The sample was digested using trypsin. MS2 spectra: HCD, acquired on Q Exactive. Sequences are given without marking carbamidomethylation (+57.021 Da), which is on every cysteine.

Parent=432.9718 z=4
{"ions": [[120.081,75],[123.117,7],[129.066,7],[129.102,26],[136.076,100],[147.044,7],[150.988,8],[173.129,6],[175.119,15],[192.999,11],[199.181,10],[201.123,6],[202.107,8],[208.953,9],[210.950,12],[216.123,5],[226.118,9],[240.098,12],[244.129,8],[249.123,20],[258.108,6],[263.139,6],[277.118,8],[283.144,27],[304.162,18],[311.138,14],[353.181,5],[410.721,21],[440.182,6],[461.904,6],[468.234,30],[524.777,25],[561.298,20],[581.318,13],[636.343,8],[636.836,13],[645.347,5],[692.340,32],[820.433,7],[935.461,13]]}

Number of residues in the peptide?
A total of 13 residues.

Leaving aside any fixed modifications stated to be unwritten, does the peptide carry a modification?
The answer is no.

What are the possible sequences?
{"YFEQLIDKMKEER": "99%"}

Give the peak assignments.
175.119: y1, 304.162: y2, 561.298: y4, 692.340: y5, 820.433: y6, 410.721: y6^2+, 935.461: y7, 468.234: y7^2+, 524.777: y8^2+, 581.318: y9^2+, 645.347: y10^2+, 311.138: b2, 440.182: b3, 636.343: y10-H2O^2+, 636.836: y10-NH3^2+, 283.144: a2, 240.098: int. EQ-H2O, 244.129: int. DK, 249.123: int. FE-CO, 258.108: int. EQ, 277.118: int. FE, 120.081: F immonium, 136.076: Y immonium

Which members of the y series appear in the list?
y1, y2, y4, y5, y6, y7, y8, y9 and y10.

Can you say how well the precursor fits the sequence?
Theoretical m/z 432.9711; mass error +1.6 ppm.

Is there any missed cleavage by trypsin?
2 missed, following K8 and K10.